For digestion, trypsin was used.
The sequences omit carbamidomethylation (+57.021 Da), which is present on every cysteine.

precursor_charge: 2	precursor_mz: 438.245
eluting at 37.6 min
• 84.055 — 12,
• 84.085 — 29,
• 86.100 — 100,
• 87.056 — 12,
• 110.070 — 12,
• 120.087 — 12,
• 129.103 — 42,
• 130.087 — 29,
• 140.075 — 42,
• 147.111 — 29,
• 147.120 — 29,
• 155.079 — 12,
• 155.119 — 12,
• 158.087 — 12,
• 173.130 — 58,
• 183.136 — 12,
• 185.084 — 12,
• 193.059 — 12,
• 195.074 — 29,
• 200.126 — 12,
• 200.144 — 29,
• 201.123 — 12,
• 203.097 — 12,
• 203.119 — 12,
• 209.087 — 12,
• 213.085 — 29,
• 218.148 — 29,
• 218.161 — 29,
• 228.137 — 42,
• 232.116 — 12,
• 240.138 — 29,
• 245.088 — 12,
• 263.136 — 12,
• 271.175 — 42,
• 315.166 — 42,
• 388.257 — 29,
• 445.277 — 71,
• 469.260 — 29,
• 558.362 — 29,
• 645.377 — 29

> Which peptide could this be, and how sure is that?
ETSLGGLAK
Match confidence: 99%
Next best: none

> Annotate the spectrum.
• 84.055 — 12 [unknown],
• 84.085 — 29 [unknown],
• 86.100 — 100 [unknown],
• 87.056 — 12 [unknown],
• 110.070 — 12 [unknown],
• 120.087 — 12 [unknown],
• 129.103 — 42 [y1-H2O],
• 130.087 — 29 [y1-NH3],
• 140.075 — 42 [unknown],
• 147.111 — 29 [y1],
• 147.120 — 29 [unknown],
• 155.079 — 12 [unknown],
• 155.119 — 12 [unknown],
• 158.087 — 12 [unknown],
• 173.130 — 58 [unknown],
• 183.136 — 12 [unknown],
• 185.084 — 12 [unknown],
• 193.059 — 12 [unknown],
• 195.074 — 29 [unknown],
• 200.126 — 12 [unknown],
• 200.144 — 29 [unknown],
• 201.123 — 12 [y2-NH3],
• 203.097 — 12 [a2],
• 203.119 — 12 [unknown],
• 209.087 — 12 [unknown],
• 213.085 — 29 [b2-H2O],
• 218.148 — 29 [y2],
• 218.161 — 29 [unknown],
• 228.137 — 42 [LGG internal],
• 232.116 — 12 [unknown],
• 240.138 — 29 [unknown],
• 245.088 — 12 [unknown],
• 263.136 — 12 [unknown],
• 271.175 — 42 [y6-NH3++],
• 315.166 — 42 [SLGG internal],
• 388.257 — 29 [y4],
• 445.277 — 71 [y5],
• 469.260 — 29 [unknown],
• 558.362 — 29 [y6],
• 645.377 — 29 [y7]

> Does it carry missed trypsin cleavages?
Zero missed sites.

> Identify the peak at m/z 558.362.
The peak at m/z 558.362 belongs to y6, i.e. the last 6 residues (LGGLAK), charge 1+.

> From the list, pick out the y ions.
y1, y2, y4, y5, y6 and y7.